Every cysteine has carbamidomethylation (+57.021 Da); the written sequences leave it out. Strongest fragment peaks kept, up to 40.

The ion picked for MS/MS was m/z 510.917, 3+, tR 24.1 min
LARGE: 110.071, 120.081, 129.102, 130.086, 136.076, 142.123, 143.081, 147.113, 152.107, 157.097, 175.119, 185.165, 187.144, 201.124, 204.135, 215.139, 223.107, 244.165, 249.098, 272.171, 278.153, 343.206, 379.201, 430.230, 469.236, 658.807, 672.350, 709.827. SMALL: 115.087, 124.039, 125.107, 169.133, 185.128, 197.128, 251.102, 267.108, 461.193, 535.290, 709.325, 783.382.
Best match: LTSYEHQHGVTMK (99%)
PTMs: none
Elemental formula: C66H103N19O21S
Theoretical neutral mass: 1529.7297 Da
Matched intensity: 67%
Bonds covered: 8 of 12
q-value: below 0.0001
Species: Phaeocystis antarctica
Fragment matches:
110.07: immonium H
129.10: y1-H2O
130.09: y1-NH3
136.08: immonium Y
147.11: y1
157.10: int. GV
187.14: a2
197.13: b2-H2O
201.12: int. VT
215.14: b2
223.11: int. SY-CO
249.10: int. EH-H2O
251.10: int. SY
267.11: int. EH
278.15: y2
379.20: y3
469.24: y8²⁺
535.29: y5
658.81: y11²⁺
672.35: y6
709.33: y12²⁺
709.83: y12²⁺+i
783.38: y7-NH3

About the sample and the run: Sampled organism(s): Phaeocystis antarctica. The protein sample was treated with trypsin for digestion. The instrument used was Q Exactive.